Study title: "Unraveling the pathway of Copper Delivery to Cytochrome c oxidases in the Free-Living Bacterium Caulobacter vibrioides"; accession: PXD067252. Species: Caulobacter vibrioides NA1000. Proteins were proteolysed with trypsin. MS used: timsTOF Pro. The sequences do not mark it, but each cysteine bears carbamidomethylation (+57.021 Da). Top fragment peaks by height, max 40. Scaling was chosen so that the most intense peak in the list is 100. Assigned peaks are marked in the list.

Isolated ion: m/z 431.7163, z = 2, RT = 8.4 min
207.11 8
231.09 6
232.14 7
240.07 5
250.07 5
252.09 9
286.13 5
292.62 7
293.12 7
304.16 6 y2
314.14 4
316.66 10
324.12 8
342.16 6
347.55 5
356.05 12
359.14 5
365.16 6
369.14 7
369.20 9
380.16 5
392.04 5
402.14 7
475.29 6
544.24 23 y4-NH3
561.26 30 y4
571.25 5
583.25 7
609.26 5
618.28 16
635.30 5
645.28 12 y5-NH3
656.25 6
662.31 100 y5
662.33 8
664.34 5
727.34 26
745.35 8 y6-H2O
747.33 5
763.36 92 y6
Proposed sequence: VTTQEER (prob. 0.99)
Elemental formula: C34H59N11O15; Share of listed intensity explained: 53%; Backbone bonds with an ion: 4 of 6; Source protein: Flagellar M-ring protein (fliF, Q04954); Location: 247-253; Species: Caulobacter vibrioides